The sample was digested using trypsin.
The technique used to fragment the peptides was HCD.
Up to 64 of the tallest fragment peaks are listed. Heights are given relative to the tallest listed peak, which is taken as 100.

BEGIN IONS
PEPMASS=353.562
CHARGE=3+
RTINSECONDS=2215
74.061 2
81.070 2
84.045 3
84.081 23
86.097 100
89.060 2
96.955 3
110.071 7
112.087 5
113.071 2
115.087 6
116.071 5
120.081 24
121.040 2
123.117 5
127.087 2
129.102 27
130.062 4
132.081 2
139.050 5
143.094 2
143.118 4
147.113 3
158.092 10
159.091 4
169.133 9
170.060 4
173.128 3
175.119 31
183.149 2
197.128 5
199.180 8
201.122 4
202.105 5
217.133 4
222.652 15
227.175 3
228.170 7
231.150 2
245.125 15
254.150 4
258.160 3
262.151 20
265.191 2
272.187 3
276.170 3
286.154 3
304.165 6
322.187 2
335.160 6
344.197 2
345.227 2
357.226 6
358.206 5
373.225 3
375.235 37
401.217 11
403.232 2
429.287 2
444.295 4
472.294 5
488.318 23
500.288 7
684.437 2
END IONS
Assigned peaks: y1 = 175.12, y2 = 262.15, y4 = 488.32, b2 = 228.17, b3 = 375.24, b4 = 472.29, b6 = 684.44, y1-NH3 = 158.09, y2-NH3 = 245.13, b3-H2O = 357.23, a4 = 444.30, internal-PV-CO = 169.13, internal-LS-CO = 173.13, internal-PV = 197.13, internal-LL-CO = 199.18, internal-LS = 201.12, internal-LL = 227.18, internal-KF = 276.17, internal-FPV = 344.20, internal-KFP = 373.23, imm. K-NH3 = 84.08, imm. L/I = 86.10, imm. R-NH3 = 112.09, imm. F = 120.08
Interpretation: VKFPVLLSR
Certainty: 0.99
Calculated mass: 1057.6648 Da | Intensity explained: 66% | Bonds covered: 7 of 8 | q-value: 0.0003 | Observed mass: 1057.664 Da | Order not fixed by the main ion series: V1-K2